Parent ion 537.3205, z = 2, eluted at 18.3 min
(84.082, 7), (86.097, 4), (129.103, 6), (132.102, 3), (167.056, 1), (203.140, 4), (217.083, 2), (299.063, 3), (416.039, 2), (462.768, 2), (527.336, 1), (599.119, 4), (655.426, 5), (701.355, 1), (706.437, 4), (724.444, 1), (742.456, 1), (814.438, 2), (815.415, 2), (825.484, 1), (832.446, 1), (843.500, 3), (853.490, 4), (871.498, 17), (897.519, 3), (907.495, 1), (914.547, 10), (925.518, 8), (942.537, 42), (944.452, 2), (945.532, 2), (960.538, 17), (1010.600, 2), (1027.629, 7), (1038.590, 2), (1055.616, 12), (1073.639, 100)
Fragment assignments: 132.102 is y1 +I, 203.140 is y2 +A, 832.446 is y7, 945.532 is y8 +L, 527.336 is b4, 655.426 is b5 +K, 742.456 is b6 +S, 871.498 is b7 +E, 942.537 is b8 +A, 814.438 is y7-H2O, 815.415 is y7-NH3, 724.444 is b6-H2O, 853.490 is b7-H2O, 925.518 is b8-NH3, 462.768 is b8-H2O++, 843.500 is a7, 914.547 is a8, 1073.639 is precursor, 84.082 is imm. K-NH3, 86.097 is imm. L/I
Interpretation: KLREKSEAI - 99%
Mods: none
Calculated monoisotopic mass: 1072.6241 Da
Mass error: +2.2 ppm
Explained intensity: 76%
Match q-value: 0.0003
Protein: SUN domain-containing protein 1 (SUN1, O94901)
Position in protein: 444-452
Species: Homo sapiens

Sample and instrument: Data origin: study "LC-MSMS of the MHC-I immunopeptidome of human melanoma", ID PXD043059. The sample material stems from Homo sapiens. Sample conditions: extract: MHC class I immunoprecipitated peptides. Data were acquired on peptides that had not been treated with a protease. Instrument: orbitrap.